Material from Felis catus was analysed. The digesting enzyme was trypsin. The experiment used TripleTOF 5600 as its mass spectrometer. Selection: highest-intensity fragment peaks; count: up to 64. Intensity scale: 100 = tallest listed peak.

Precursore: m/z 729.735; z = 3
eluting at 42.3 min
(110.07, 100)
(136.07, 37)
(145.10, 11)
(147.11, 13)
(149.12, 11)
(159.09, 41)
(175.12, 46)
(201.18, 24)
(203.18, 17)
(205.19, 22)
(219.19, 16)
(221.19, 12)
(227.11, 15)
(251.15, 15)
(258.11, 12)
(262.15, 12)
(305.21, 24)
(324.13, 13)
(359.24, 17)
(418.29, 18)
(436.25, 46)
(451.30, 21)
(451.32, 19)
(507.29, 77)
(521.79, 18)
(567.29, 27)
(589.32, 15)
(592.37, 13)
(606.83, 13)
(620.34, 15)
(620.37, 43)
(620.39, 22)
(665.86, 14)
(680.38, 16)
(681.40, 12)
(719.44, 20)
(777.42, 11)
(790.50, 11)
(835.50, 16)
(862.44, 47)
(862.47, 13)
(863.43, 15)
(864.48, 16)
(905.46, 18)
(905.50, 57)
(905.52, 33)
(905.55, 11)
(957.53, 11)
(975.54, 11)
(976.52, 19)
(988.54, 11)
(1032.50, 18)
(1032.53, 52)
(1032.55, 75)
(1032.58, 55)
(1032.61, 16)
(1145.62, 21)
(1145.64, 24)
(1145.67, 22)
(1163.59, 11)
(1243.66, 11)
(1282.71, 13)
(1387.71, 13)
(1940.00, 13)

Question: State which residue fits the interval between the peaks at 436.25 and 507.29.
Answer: The two peaks differ by 71.04; this matches alanine (A), residue mass 71.04.

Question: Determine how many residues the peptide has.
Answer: Peptide length = 17 residues.

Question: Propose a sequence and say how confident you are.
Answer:
- [iTRAQ8plex]-MAIVADHLGLSWTELAR [99%]

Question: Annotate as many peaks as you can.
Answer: Imm-H at 110.07, b2 at 507.29, y9 at 1032.55, b6 at 905.50, y7 at 862.44, y1 at 175.12, b1 at 436.25, b3 at 620.37, Imm-W at 159.09, intact tag at 305.21, y10 at 1145.64, b4 at 719.44, b7++ at 521.79, y3 at 359.24, int HL at 251.15, a3 at 592.37, b9++ at 606.83, y11 at 1282.71, y8 at 975.54, y8-H2O at 957.53

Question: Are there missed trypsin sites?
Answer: No, none.

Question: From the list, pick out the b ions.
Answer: b1, b2, b3, b4, b6, b7 and b9.